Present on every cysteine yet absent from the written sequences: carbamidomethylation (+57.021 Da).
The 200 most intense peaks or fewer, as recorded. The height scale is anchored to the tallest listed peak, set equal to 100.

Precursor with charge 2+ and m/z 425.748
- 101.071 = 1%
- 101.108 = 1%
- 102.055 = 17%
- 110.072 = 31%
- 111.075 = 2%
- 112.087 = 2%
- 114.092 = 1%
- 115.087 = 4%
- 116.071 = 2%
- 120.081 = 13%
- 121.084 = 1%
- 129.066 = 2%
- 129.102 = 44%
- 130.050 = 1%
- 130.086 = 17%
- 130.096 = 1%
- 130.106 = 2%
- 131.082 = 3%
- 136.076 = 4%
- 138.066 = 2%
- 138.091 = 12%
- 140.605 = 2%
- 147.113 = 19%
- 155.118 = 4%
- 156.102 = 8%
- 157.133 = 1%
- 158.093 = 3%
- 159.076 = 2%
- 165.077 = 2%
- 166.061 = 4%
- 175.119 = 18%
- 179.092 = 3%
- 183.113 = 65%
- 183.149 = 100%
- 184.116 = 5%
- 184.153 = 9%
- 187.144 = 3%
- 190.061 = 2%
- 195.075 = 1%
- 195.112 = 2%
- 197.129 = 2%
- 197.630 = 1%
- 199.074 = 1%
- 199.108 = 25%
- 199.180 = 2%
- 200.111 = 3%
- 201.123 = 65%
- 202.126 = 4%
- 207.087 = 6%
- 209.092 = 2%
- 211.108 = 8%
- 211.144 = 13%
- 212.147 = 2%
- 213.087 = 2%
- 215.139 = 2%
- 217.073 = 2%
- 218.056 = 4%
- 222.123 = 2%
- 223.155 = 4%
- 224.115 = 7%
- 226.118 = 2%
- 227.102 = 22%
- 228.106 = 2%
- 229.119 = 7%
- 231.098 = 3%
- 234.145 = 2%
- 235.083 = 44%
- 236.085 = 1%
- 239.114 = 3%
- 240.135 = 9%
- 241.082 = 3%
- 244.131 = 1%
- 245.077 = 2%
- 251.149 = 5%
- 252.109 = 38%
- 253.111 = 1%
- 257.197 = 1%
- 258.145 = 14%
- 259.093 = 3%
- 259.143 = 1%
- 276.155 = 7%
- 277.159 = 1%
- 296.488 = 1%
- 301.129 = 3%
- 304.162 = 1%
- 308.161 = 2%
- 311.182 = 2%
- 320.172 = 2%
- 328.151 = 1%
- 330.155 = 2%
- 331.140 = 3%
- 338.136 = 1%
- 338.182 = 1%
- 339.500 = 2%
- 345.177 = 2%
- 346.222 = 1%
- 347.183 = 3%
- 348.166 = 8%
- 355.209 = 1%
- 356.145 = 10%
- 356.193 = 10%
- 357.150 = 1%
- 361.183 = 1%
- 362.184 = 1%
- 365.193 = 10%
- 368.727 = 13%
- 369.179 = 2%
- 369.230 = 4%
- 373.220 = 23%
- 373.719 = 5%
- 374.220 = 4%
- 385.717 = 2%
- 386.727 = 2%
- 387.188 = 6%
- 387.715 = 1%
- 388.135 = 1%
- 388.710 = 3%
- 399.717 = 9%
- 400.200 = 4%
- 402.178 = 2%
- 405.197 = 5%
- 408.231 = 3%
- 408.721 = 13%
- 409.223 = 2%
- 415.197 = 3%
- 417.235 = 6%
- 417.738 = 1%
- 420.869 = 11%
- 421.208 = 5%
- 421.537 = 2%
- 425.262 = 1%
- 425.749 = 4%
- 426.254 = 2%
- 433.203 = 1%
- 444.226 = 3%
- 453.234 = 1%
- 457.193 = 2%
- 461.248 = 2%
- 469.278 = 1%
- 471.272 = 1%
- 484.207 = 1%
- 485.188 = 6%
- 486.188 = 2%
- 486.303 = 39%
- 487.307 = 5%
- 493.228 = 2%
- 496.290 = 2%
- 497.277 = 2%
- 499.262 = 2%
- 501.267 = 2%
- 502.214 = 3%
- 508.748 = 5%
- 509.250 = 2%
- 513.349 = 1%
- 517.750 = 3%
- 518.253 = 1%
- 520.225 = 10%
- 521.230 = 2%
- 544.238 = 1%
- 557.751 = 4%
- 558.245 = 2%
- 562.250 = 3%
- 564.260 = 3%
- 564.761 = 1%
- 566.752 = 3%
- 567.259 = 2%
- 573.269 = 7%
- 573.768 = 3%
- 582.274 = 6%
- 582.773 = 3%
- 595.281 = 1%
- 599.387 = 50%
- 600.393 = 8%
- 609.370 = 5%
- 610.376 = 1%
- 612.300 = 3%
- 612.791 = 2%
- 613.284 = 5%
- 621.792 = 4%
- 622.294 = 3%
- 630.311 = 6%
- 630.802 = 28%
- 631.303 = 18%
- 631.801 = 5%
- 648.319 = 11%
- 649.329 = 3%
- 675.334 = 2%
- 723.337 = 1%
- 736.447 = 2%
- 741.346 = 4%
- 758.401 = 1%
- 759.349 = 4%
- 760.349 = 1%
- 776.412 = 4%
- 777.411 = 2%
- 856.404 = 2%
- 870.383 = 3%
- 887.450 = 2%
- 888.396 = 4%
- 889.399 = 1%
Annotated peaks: y1 (175.119), y3 (373.220), y4 (486.303), y5 (599.387), y6 (736.447), y6^2+ (368.727), b2 (252.109), b3 (365.193), y1-NH3 (158.093), y2-NH3 (259.143), y3-H2O (355.209), y3-NH3 (356.193), y4-NH3 (469.278), b2-NH3 (235.083), b3-H2O (347.183), b3-NH3 (348.166), b4-NH3 (461.248), a2 (224.115), precursor-NH3^2+ (417.235), precursor^2+ (425.749), Imm-H (110.072), Imm-R-NH3 (112.087), Imm-H isotope (111.075), b2-NH3 isotope (236.085), b2 isotope (253.111), y6^2+ isotope (369.230), y3 isotope (374.220), precursor-NH3^2+ isotope (417.738), precursor^2+ isotope (426.254), y4 isotope (487.307), y5 isotope (600.393)
Ranked matches:
  NHLLPTR	0.98
Modified residues: none
Molecular formula: C37H63N13O10
Calculated monoisotopic mass: 849.4821 Da
Backbone bonds with an ion: 5 of 6
Order not shown by the fragments: P5-T6

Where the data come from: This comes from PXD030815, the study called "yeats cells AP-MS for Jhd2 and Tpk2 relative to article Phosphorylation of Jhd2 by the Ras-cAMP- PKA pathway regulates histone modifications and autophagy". This one is from Saccharomyces cerevisiae. Sample conditions: material: affinity-purified protein complexes from cell lysate; medium: YPD rich medium; time: grown to OD600 1.0; extract: anti-FLAG or IgG bead affinity purification, on-bead trypsin digest. Enzyme: trypsin. How were the spectra acquired? On Q Exactive HF, using HCD.